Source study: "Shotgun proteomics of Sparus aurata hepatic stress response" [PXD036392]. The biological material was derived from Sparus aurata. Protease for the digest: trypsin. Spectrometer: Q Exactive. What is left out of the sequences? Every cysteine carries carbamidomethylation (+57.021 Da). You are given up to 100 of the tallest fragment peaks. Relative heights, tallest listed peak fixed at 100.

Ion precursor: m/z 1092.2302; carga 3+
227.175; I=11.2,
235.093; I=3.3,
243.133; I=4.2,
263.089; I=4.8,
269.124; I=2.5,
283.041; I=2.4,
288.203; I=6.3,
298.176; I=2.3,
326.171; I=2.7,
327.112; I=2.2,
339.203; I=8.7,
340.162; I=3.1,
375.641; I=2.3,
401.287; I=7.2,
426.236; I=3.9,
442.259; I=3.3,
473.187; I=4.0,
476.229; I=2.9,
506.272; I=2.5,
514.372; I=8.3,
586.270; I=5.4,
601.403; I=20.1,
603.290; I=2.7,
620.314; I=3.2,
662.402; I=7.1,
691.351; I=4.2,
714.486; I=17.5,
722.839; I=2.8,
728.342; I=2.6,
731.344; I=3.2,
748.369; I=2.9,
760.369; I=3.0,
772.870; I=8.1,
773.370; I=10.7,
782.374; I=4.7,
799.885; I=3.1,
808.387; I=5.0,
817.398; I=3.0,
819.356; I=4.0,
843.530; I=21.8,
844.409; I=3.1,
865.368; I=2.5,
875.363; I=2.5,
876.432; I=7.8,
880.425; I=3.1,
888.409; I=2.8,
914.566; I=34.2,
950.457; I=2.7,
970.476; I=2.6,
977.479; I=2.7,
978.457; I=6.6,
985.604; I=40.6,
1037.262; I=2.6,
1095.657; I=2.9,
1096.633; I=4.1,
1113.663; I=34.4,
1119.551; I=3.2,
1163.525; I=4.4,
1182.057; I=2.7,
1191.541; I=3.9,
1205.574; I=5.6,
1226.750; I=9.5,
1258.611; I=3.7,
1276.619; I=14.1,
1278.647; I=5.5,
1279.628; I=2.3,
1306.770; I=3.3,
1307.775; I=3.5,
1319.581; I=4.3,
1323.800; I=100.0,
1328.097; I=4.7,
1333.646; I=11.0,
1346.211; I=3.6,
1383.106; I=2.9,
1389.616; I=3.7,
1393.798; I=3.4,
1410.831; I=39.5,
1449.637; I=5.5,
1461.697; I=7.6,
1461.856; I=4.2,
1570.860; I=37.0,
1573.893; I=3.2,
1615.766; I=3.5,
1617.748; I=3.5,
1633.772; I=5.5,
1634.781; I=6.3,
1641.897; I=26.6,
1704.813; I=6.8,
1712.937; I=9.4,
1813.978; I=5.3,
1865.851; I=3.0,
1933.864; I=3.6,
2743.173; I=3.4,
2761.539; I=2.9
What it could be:
- LLEDDPHSALNAGQTAACSPIQAAELSLLLR (near certain)
Theoretical neutral mass: 3273.6663 Da
Precursor error: +0.7 ppm
Share of listed intensity explained: 80%
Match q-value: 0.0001
From protein: Zgc:152951 (zgc:152951, A0A671XD13)
Location: 214-244
Measured neutral mass: 3273.669 Da
Labelled peaks:
b(2) 227.175
int. LE 243.133
y(2) 288.203
int. SPI 298.176
int. PIQ 339.203
y(3) 401.287
int. SPIQ 426.236
int. LEDD 473.187
int. PHSAL 506.272
y(4) 514.372
b(5) 586.270
y(5) 601.403
b(11)²⁺ 603.290
int. PHSALN 620.314
y(12)²⁺ 662.402
y(6) 714.486
b(14)-NH3²⁺ 722.839
b(15)-H2O²⁺ 772.870
b(15)-NH3²⁺ 773.370
b(16)-H2O²⁺ 808.387
b(16)²⁺ 817.398
y(7) 843.530
y(8) 914.566
a(9) 950.457
b(9) 978.457
y(9) 985.604
y(10)-H2O 1095.657
y(10)-NH3 1096.633
y(10) 1113.663
b(11) 1205.574
y(11) 1226.750
b(12)-H2O 1258.611
b(12) 1276.619
y(12)-NH3 1306.770
y(12)-NH3 iso1 1307.775
y(12) 1323.800
b(13) 1333.646
y(13)-NH3 1393.798
y(13) 1410.831
b(14) 1461.697
y(14) 1570.860
b(16)-H2O 1615.766
b(16) 1633.772
b(16) iso1 1634.781
y(15) 1641.897
b(17) 1704.813
y(16) 1712.937
y(17) 1813.978
b(19)-H2O 1933.864